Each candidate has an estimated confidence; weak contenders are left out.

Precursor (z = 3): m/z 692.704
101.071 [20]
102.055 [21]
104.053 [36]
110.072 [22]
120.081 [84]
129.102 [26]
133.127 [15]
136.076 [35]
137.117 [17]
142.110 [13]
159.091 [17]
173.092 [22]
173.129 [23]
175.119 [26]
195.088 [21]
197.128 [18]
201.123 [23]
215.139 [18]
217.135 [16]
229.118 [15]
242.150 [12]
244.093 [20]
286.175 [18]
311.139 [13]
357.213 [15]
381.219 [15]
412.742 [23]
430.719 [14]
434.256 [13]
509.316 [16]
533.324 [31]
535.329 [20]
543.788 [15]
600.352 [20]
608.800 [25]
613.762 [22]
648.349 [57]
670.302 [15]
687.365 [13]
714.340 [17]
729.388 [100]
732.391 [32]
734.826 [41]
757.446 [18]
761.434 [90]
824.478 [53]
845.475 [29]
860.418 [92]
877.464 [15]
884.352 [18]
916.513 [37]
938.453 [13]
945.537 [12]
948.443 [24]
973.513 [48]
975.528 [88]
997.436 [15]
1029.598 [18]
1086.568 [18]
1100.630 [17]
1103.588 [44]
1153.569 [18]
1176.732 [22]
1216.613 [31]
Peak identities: 175.119 y1 | 434.256 y3 | 533.324 y4 | 648.349 y5 | 761.434 y6 | 381.219 y6^2 | 975.528 y8 | 1103.588 y9 | 600.352 b6 | 729.388 b7 | 430.719 b8^2 | 973.513 b9 | 1216.613 b11 | 608.800 b11^2 | 1086.568 y9-NH3 | 543.788 y9-NH3^2 | 201.123 internal VE-CO | 229.118 internal VE | 242.150 internal LQ | 244.093 internal QD | 101.071 immonium Q | 102.055 immonium E | 104.053 immonium M
Likeliest peptide: LRGSSVEMLQDVIDVMKR
Estimated confidence: 99%
Other contenders: nothing close
Modifications: none
Chemical formula: C87H154N26O28S2
Theoretical neutral mass: 2075.0867 Da
Intensity explained: 44%
Backbone bonds with an ion: 11 of 17
Source protein: E3 ubiquitin-protein ligase TRIM22 (TRIM22, Q8IYM9)
Taxon: Homo sapiens
Residues the ladder does not order: L1-V6, M16-K17

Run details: Origin (species): Homo sapiens. Sample details: extract: whole proteome; method: triplex SILAC (light/medium/heavy), basic reversed-phase fractionation, Q Exactive; silac mix: light DMSO, medium lenalidomide 1 uM, heavy lenalidomide 10 uM; fraction: 02. enzyme=trypsin. Fragmentation was carried out by HCD.